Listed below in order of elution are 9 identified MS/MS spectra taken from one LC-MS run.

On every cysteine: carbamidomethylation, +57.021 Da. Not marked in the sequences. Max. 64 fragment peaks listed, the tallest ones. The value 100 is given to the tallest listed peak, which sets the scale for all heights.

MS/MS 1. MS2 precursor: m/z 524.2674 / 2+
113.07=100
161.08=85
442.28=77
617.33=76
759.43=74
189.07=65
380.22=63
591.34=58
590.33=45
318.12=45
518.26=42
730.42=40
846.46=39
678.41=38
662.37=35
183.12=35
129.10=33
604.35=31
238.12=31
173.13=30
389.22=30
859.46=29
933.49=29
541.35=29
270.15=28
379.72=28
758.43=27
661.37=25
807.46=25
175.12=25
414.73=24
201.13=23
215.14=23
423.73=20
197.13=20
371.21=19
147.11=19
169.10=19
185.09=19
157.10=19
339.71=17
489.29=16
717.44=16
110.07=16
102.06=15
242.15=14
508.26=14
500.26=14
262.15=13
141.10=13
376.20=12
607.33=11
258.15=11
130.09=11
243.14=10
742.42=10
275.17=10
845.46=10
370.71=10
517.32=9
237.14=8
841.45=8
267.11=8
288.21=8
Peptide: GMEIVENQK
Est. probability: 99%
Elemental formula: C43H74N12O16S | Backbone bonds with an ion: 7 of 8
Interpreted peaks:
113.07=100 (none)
161.08=85 (a2)
442.28=77 (none)
617.33=76 (y5)
759.43=74 (none)
189.07=65 (b2)
380.22=63 (none)
591.34=58 (none)
590.33=45 (none)
318.12=45 (b3)
518.26=42 (y4)
730.42=40 (y6)
846.46=39 (none)
678.41=38 (none)
662.37=35 (none)
183.12=35 (none)
129.10=33 (y1-H2O)
604.35=31 (none)
238.12=31 (none)
173.13=30 (none)
389.22=30 (y3)
859.46=29 (y7)
933.49=29 (none)
541.35=29 (none)
270.15=28 (none)
379.72=28 (none)
758.43=27 (none)
661.37=25 (none)
807.46=25 (none)
175.12=25 (none)
414.73=24 (none)
201.13=23 (none)
215.14=23 (none)
423.73=20 (none)
197.13=20 (none)
371.21=19 (y3-H2O)
147.11=19 (y1)
169.10=19 (none)
185.09=19 (none)
157.10=19 (none)
339.71=17 (none)
489.29=16 (none)
717.44=16 (none)
110.07=16 (none)
102.06=15 (imm. E)
242.15=14 (none)
508.26=14 (none)
500.26=14 (y4-H2O)
262.15=13 (none)
141.10=13 (none)
376.20=12 (none)
607.33=11 (none)
258.15=11 (y2-NH3)
130.09=11 (y1-NH3)
243.14=10 (none)
742.42=10 (none)
275.17=10 (y2)
845.46=10 (none)
370.71=10 (none)
517.32=9 (none)
237.14=8 (none)
841.45=8 (y7-H2O)
267.11=8 (none)
288.21=8 (none)
Looks chimeric with: LSSPATLNSR (2+, m/z 523.29): y1 175.12, b2 201.13, y2 262.15, y3 376.20, y4 489.29, y5 590.33, y6 661.37, y7 758.43, y8 845.46

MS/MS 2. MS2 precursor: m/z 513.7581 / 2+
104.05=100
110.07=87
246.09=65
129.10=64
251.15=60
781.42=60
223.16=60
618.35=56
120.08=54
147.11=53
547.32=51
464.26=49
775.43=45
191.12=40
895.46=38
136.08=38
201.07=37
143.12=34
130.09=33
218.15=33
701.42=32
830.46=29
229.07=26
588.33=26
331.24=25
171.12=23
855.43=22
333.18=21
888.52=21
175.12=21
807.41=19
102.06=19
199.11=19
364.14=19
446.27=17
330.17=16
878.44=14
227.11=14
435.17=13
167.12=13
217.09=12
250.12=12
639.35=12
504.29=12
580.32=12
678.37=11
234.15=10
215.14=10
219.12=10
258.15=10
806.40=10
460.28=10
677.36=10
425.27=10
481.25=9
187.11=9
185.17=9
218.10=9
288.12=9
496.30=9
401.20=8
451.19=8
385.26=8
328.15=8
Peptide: MNYASEIAK
Est. probability: 99%
Elemental formula: C44H71N11O15S | Backbone bonds with an ion: 8 of 8
Interpreted peaks:
104.05=100 (imm. M)
110.07=87 (none)
246.09=65 (b2)
129.10=64 (y1-H2O)
251.15=60 (none)
781.42=60 (y7)
223.16=60 (none)
618.35=56 (y6)
120.08=54 (none)
147.11=53 (y1)
547.32=51 (y5)
464.26=49 (none)
775.43=45 (none)
191.12=40 (none)
895.46=38 (y8)
136.08=38 (imm. Y)
201.07=37 (none)
143.12=34 (none)
130.09=33 (y1-NH3)
218.15=33 (y2)
701.42=32 (none)
830.46=29 (none)
229.07=26 (b2-NH3)
588.33=26 (none)
331.24=25 (y3)
171.12=23 (none)
855.43=22 (none)
333.18=21 (none)
888.52=21 (none)
175.12=21 (none)
807.41=19 (none)
102.06=19 (imm. E)
199.11=19 (none)
364.14=19 (none)
446.27=17 (none)
330.17=16 (internal-SEI)
878.44=14 (y8-NH3)
227.11=14 (none)
435.17=13 (none)
167.12=13 (none)
217.09=12 (none)
250.12=12 (none)
639.35=12 (none)
504.29=12 (none)
580.32=12 (none)
678.37=11 (none)
234.15=10 (none)
215.14=10 (none)
219.12=10 (none)
258.15=10 (none)
806.40=10 (none)
460.28=10 (y4)
677.36=10 (none)
425.27=10 (none)
481.25=9 (none)
187.11=9 (none)
185.17=9 (none)
218.10=9 (a2)
288.12=9 (internal-ASE)
496.30=9 (none)
401.20=8 (none)
451.19=8 (internal-YASE)
385.26=8 (none)
328.15=8 (none)
Looks chimeric with: HLTEVLGEK (2+, m/z 513.29): b2 251.15, y3 333.18, y4 446.27, b4 481.25, b5 580.32, y7 775.43, y8 888.52

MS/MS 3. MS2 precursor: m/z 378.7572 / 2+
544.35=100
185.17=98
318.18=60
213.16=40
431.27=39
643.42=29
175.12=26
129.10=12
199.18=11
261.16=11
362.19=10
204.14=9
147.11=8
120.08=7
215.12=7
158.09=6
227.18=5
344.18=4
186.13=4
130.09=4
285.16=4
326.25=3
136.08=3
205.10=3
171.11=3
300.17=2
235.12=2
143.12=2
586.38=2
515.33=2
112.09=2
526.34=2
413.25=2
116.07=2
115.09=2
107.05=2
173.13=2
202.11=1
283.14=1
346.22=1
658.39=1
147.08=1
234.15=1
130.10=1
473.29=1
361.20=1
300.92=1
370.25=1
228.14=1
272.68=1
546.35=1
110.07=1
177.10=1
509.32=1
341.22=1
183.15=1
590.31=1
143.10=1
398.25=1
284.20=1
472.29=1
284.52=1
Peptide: IVIIGGGK
Est. probability: 99%
Elemental formula: C35H65N9O9 | Backbone bonds with an ion: 7 of 7
Interpreted peaks:
544.35=100 (y6)
185.17=98 (a2)
318.18=60 (y4)
213.16=40 (b2)
431.27=39 (y5)
643.42=29 (y7)
175.12=26 (none)
129.10=12 (y1-H2O)
199.18=11 (internal-II-CO)
261.16=11 (y3)
362.19=10 (none)
204.14=9 (y2)
147.11=8 (y1)
120.08=7 (none)
215.12=7 (none)
158.09=6 (none)
227.18=5 (internal-II)
344.18=4 (none)
186.13=4 (y2-H2O)
130.09=4 (y1-NH3)
285.16=4 (internal-IGGG)
326.25=3 (b3)
136.08=3 (none)
205.10=3 (none)
171.11=3 (internal-IG)
300.17=2 (y4-H2O)
235.12=2 (none)
143.12=2 (internal-IG-CO)
586.38=2 (none)
515.33=2 (none)
112.09=2 (none)
526.34=2 (none)
413.25=2 (none)
116.07=2 (none)
115.09=2 (none)
107.05=2 (none)
173.13=2 (none)
202.11=1 (none)
283.14=1 (none)
346.22=1 (none)
658.39=1 (none)
147.08=1 (none)
234.15=1 (none)
130.10=1 (none)
473.29=1 (none)
361.20=1 (none)
300.92=1 (none)
370.25=1 (none)
228.14=1 (internal-IGG)
272.68=1 (y6++)
546.35=1 (none)
110.07=1 (none)
177.10=1 (none)
509.32=1 (none)
341.22=1 (internal-IIGG)
183.15=1 (none)
590.31=1 (none)
143.10=1 (none)
398.25=1 (none)
284.20=1 (internal-IIG)
472.29=1 (none)
284.52=1 (none)

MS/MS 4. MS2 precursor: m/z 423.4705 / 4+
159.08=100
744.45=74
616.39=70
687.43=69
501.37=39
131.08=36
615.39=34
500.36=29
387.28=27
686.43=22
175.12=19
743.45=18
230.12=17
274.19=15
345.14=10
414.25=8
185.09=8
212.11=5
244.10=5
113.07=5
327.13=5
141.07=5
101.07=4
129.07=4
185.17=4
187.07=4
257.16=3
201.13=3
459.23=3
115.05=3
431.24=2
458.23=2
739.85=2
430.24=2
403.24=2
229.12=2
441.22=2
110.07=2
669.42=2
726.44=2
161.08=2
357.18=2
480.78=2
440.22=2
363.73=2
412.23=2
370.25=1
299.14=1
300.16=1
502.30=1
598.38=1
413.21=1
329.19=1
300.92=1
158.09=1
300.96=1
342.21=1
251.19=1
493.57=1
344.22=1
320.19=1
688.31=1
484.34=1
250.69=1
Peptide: VLDNCEHALHVLDR
Est. probability: 90%
Elemental formula: C71H115N23O23S | Backbone bonds with an ion: 6 of 13
Interpreted peaks:
159.08=100 (none)
744.45=74 (none)
616.39=70 (none)
687.43=69 (none)
501.37=39 (none)
131.08=36 (none)
615.39=34 (none)
500.36=29 (none)
387.28=27 (none)
686.43=22 (none)
175.12=19 (y1)
743.45=18 (none)
230.12=17 (none)
274.19=15 (none)
345.14=10 (none)
414.25=8 (none)
185.09=8 (none)
212.11=5 (none)
244.10=5 (none)
113.07=5 (none)
327.13=5 (none)
141.07=5 (none)
101.07=4 (none)
129.07=4 (none)
185.17=4 (a2)
187.07=4 (none)
257.16=3 (none)
201.13=3 (none)
459.23=3 (none)
115.05=3 (none)
431.24=2 (none)
458.23=2 (none)
739.85=2 (y12++)
430.24=2 (none)
403.24=2 (y3)
229.12=2 (none)
441.22=2 (none)
110.07=2 (imm. H)
669.42=2 (none)
726.44=2 (none)
161.08=2 (none)
357.18=2 (none)
480.78=2 (y8++)
440.22=2 (none)
363.73=2 (none)
412.23=2 (none)
370.25=1 (none)
299.14=1 (none)
300.16=1 (none)
502.30=1 (y4)
598.38=1 (none)
413.21=1 (none)
329.19=1 (none)
300.92=1 (none)
158.09=1 (y1-NH3)
300.96=1 (none)
342.21=1 (none)
251.19=1 (none)
493.57=1 (y12+++)
344.22=1 (none)
320.19=1 (y5++)
688.31=1 (none)
484.34=1 (none)
250.69=1 (none)
Looks chimeric with: TGADLLVR (2+, m/z 422.75): b2 159.08, b3 230.12, y2 274.19, b4 345.14, y3 387.28, b5 458.23, y4 500.36, y5 615.39, y6 686.43, y7 743.45

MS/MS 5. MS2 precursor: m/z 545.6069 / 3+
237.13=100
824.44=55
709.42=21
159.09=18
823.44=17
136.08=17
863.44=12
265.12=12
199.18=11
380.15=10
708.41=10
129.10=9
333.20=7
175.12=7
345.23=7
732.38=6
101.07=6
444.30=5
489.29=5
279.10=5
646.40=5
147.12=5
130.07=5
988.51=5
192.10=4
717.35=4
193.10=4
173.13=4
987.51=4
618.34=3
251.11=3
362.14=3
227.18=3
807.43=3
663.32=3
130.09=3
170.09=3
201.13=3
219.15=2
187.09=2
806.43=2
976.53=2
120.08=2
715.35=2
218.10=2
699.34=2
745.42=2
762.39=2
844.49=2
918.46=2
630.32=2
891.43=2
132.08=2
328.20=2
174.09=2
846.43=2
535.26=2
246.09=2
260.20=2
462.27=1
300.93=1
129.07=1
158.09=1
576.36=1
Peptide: VKDESASWNEGVWK
Est. probability: 90%
Elemental formula: C73H107N19O24 | Backbone bonds with an ion: 7 of 13
Interpreted peaks:
237.13=100 (none)
824.44=55 (none)
709.42=21 (none)
159.09=18 (imm. W)
823.44=17 (none)
136.08=17 (none)
863.44=12 (none)
265.12=12 (none)
199.18=11 (none)
380.15=10 (none)
708.41=10 (none)
129.10=9 (y1-H2O)
333.20=7 (y2)
175.12=7 (none)
345.23=7 (none)
732.38=6 (y6)
101.07=6 (none)
444.30=5 (none)
489.29=5 (y4)
279.10=5 (none)
646.40=5 (none)
147.12=5 (y1)
130.07=5 (none)
988.51=5 (none)
192.10=4 (none)
717.35=4 (b7)
193.10=4 (none)
173.13=4 (none)
987.51=4 (none)
618.34=3 (y5)
251.11=3 (none)
362.14=3 (none)
227.18=3 (none)
807.43=3 (none)
663.32=3 (none)
130.09=3 (y1-NH3)
170.09=3 (none)
201.13=3 (none)
219.15=2 (none)
187.09=2 (none)
806.43=2 (none)
976.53=2 (none)
120.08=2 (none)
715.35=2 (y6-NH3)
218.10=2 (none)
699.34=2 (b7-H2O)
745.42=2 (none)
762.39=2 (none)
844.49=2 (none)
918.46=2 (y7)
630.32=2 (b6)
891.43=2 (none)
132.08=2 (none)
328.20=2 (none)
174.09=2 (none)
846.43=2 (none)
535.26=2 (none)
246.09=2 (none)
260.20=2 (none)
462.27=1 (none)
300.93=1 (none)
129.07=1 (none)
158.09=1 (none)
576.36=1 (none)

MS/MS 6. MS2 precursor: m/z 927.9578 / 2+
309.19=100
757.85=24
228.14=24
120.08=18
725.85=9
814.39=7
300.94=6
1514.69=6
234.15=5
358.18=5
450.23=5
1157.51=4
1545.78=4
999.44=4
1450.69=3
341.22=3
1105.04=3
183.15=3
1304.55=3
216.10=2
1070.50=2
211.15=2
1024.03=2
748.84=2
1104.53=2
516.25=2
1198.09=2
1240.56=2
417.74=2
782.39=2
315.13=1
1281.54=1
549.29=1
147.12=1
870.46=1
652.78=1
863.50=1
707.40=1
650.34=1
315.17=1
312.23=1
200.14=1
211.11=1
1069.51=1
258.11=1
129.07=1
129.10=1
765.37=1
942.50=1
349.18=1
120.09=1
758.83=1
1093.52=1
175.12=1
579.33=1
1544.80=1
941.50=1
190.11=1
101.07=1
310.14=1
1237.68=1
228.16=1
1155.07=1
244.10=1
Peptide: LNIPLM[Oxidation]SASM[Oxidation]DTVTDSK
Est. probability: 99%
Elemental formula: C76H131N19O30S2 | Backbone bonds with an ion: 13 of 16
Interpreted peaks:
309.19=100 (none)
757.85=24 (y14++)
228.14=24 (b2)
120.08=18 (none)
725.85=9 (y14-CH4SO++)
814.39=7 (y15++)
300.94=6 (none)
1514.69=6 (y14)
234.15=5 (y2)
358.18=5 (internal-PLM[Oxidation])
450.23=5 (y4)
1157.51=4 (y11)
1545.78=4 (none)
999.44=4 (y9)
1450.69=3 (y14-CH4SO)
341.22=3 (b3)
1105.04=3 (none)
183.15=3 (none)
1304.55=3 (y12)
216.10=2 (none)
1070.50=2 (y10)
211.15=2 (none)
1024.03=2 (none)
748.84=2 (y14-H2O++)
1104.53=2 (none)
516.25=2 (internal-PLM[Oxidation]SA)
1198.09=2 (none)
1240.56=2 (y12-CH4SO)
417.74=2 (none)
782.39=2 (y15-CH4SO++)
315.13=1 (none)
1281.54=1 (none)
549.29=1 (y5)
147.12=1 (y1)
870.46=1 (none)
652.78=1 (y12++)
863.50=1 (none)
707.40=1 (none)
650.34=1 (y6)
315.17=1 (none)
312.23=1 (none)
200.14=1 (a2)
211.11=1 (b2-NH3)
1069.51=1 (none)
258.11=1 (none)
129.07=1 (none)
129.10=1 (y1-H2O)
765.37=1 (y7)
942.50=1 (none)
349.18=1 (y3)
120.09=1 (none)
758.83=1 (none)
1093.52=1 (y11-CH4SO)
175.12=1 (none)
579.33=1 (none)
1544.80=1 (none)
941.50=1 (none)
190.11=1 (none)
101.07=1 (none)
310.14=1 (none)
1237.68=1 (none)
228.16=1 (none)
1155.07=1 (none)
244.10=1 (none)
Looks chimeric with: GAADASVAYSSDKLEENEAYQYAAVR (3+, m/z 926.78): b2 129.07, y1 175.12, b4 315.13, y5 579.33, y7 870.46, y8 941.50

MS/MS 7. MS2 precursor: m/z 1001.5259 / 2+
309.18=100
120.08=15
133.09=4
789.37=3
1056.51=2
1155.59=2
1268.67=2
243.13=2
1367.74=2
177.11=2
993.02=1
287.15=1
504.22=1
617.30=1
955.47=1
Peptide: EQYTIVIVTHNMQQAAR
Est. probability: 90%
Elemental formula: C86H140N26O27S | Backbone bonds with an ion: 5 of 16
Interpreted peaks:
309.18=100 (none)
120.08=15 (none)
133.09=4 (none)
789.37=3 (none)
1056.51=2 (y9)
1155.59=2 (y10)
1268.67=2 (y11)
243.13=2 (none)
1367.74=2 (y12)
177.11=2 (none)
993.02=1 (p-NH3++)
287.15=1 (none)
504.22=1 (b4-H2O)
617.30=1 (b5-H2O)
955.47=1 (y8)

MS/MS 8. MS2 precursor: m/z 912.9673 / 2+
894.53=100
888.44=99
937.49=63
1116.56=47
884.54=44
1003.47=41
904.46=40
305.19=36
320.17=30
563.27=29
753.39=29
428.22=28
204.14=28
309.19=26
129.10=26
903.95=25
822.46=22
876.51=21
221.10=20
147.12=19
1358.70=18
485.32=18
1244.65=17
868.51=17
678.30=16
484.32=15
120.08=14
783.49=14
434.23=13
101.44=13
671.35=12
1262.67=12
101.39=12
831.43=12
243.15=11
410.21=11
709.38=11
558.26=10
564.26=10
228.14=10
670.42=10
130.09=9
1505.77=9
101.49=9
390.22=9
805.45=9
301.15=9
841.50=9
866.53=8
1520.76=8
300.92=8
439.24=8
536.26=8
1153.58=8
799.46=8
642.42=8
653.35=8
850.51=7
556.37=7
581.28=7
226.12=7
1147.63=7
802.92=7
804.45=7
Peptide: YGVFNKLDPIDEETGK
Est. probability: 99%
Elemental formula: C82H125N19O28 | Backbone bonds with an ion: 14 of 15
Interpreted peaks:
894.53=100 (none)
888.44=99 (y8)
937.49=63 (b8)
1116.56=47 (y10)
884.54=44 (none)
1003.47=41 (y9)
904.46=40 (p-NH3++)
305.19=36 (y3)
320.17=30 (b3)
563.27=29 (y5)
753.39=29 (y13++)
428.22=28 (none)
204.14=28 (y2)
309.19=26 (none)
129.10=26 (y1-H2O)
903.95=25 (p-H2O++)
822.46=22 (b7)
876.51=21 (none)
221.10=20 (b2)
147.12=19 (y1)
1358.70=18 (y12)
485.32=18 (none)
1244.65=17 (y11)
868.51=17 (none)
678.30=16 (y6)
484.32=15 (none)
120.08=14 (imm. F)
783.49=14 (none)
434.23=13 (y4)
101.44=13 (none)
671.35=12 (none)
1262.67=12 (b11)
101.39=12 (none)
831.43=12 (y15++)
243.15=11 (internal-NK)
410.21=11 (none)
709.38=11 (b6)
558.26=10 (none)
564.26=10 (none)
228.14=10 (none)
670.42=10 (none)
130.09=9 (y1-NH3)
1505.77=9 (y13)
101.49=9 (none)
390.22=9 (internal-FNK)
805.45=9 (none)
301.15=9 (none)
841.50=9 (none)
866.53=8 (none)
1520.76=8 (none)
300.92=8 (none)
439.24=8 (none)
536.26=8 (none)
1153.58=8 (none)
799.46=8 (none)
642.42=8 (none)
653.35=8 (none)
850.51=7 (none)
556.37=7 (none)
581.28=7 (b5)
226.12=7 (none)
1147.63=7 (b10)
802.92=7 (y14++)
804.45=7 (b7-H2O)

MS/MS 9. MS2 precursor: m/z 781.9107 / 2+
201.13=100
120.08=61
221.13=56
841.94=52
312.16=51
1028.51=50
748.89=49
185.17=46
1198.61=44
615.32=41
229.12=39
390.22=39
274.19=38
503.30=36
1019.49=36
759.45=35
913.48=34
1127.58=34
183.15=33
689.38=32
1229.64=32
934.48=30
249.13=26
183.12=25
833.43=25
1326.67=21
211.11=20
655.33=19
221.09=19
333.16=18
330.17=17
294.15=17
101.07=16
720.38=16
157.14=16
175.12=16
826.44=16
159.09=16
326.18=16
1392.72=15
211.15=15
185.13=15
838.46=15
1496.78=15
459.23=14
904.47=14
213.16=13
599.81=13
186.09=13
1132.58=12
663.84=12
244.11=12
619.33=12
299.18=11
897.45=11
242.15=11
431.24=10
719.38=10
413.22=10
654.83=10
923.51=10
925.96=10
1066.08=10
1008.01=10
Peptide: YGLPIDADVVMDVR
Est. probability: 99%
Elemental formula: C69H111N17O22S | Backbone bonds with an ion: 9 of 13
Interpreted peaks:
201.13=100 (none)
120.08=61 (none)
221.13=56 (none)
841.94=52 (none)
312.16=51 (none)
1028.51=50 (none)
748.89=49 (none)
185.17=46 (none)
1198.61=44 (none)
615.32=41 (y11++)
229.12=39 (none)
390.22=39 (none)
274.19=38 (y2)
503.30=36 (none)
1019.49=36 (y9)
759.45=35 (none)
913.48=34 (none)
1127.58=34 (none)
183.15=33 (none)
689.38=32 (none)
1229.64=32 (y11)
934.48=30 (none)
249.13=26 (none)
183.12=25 (none)
833.43=25 (y7)
1326.67=21 (none)
211.11=20 (none)
655.33=19 (none)
221.09=19 (b2)
333.16=18 (none)
330.17=17 (none)
294.15=17 (none)
101.07=16 (none)
720.38=16 (none)
157.14=16 (none)
175.12=16 (y1)
826.44=16 (none)
159.09=16 (none)
326.18=16 (none)
1392.72=15 (none)
211.15=15 (none)
185.13=15 (none)
838.46=15 (none)
1496.78=15 (none)
459.23=14 (none)
904.47=14 (y8)
213.16=13 (none)
599.81=13 (none)
186.09=13 (none)
1132.58=12 (y10)
663.84=12 (none)
244.11=12 (none)
619.33=12 (y5)
299.18=11 (none)
897.45=11 (none)
242.15=11 (none)
431.24=10 (b4)
719.38=10 (none)
413.22=10 (b4-H2O)
654.83=10 (none)
923.51=10 (none)
925.96=10 (none)
1066.08=10 (none)
1008.01=10 (none)
Looks chimeric with: EVTFGQWGLQAVDSHWITNR (3+, m/z 782.06): b2 229.12, b3 330.17, y3 390.22, y4 503.30, y5 689.38, y6 826.44, y7 913.48, y8 1028.51, y9 1127.58, y10 1198.61, y11 1326.67, y13 1496.78

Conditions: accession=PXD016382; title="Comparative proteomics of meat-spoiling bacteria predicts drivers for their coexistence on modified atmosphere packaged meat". Conditions of this sample: material: bacterial cells; medium: meat simulation medium; time: exponential growth phase. Peptides were generated by digestion with trypsin. The peptide ions were fragmented by HCD; the mass spectrometer was Q Exactive HF-X.